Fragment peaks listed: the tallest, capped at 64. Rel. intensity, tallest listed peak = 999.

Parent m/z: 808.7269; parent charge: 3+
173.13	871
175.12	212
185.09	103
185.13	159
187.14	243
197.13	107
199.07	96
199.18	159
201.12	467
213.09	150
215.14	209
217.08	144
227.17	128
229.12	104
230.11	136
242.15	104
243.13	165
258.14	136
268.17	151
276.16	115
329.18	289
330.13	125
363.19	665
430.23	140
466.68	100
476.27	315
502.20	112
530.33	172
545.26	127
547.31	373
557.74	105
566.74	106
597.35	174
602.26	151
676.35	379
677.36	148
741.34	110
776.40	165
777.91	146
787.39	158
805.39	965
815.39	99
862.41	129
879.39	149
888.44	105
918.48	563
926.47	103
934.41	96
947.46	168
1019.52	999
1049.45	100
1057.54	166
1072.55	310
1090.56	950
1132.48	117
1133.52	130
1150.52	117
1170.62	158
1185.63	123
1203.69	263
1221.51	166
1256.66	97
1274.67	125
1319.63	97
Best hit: SLQTDSSNTDTALATLEEALSEK
How sure: 99%
Could also be: nothing close
PTMs: none
Elemental formula: C99H166N26O44
Calculated mass: 2423.1551 Da
Precursor mass error: +1.5 ppm
Intensity explained: 69%
Organism: Mus musculus
Observed mass: 2423.159 Da
Labelled peaks: 276.16 is y_2 | 363.19 is y_3 | 476.27 is y_4 | 547.31 is y_5 | 676.35 is y_6 | 805.39 is y_7 | 918.48 is y_8 | 1019.52 is y_9 | 1090.56 is y_10 | 1274.67 is y_12 | 201.12 is b_2 | 329.18 is b_3 | 430.23 is b_4 | 545.26 is b_5 | 934.41 is b_9 | 1221.51 is b_12 | 258.14 is y_2-H2O | 1072.55 is y_10-H2O | 1185.63 is y_11-H2O | 1256.66 is y_12-H2O | 1132.48 is b_11-H2O | 173.13 is a_2 | 185.13 is int AL | 187.14 is int TL-CO | 197.13 is int TL-H2O | 199.07 is int TD-H2O | 215.14 is int TL | 217.08 is int TD | 230.11 is int QT | 242.15 is int LQ | 243.13 is int LE | 330.13 is int EEA

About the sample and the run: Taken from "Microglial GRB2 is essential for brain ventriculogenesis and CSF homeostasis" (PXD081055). Sampled organism(s): Mus musculus. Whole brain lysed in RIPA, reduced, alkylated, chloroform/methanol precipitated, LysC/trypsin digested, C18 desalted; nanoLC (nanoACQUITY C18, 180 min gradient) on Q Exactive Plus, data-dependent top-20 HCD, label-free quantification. Conditions of this sample: material: whole brain; genotype: microglia-specific Grb2 knockout (Cx3cr1-Cre Grb2 fl/fl); health: hydrocephalus. The peptides result from digestion with trypsin. MS instrument: Q Exactive Plus | fragmentation: HCD.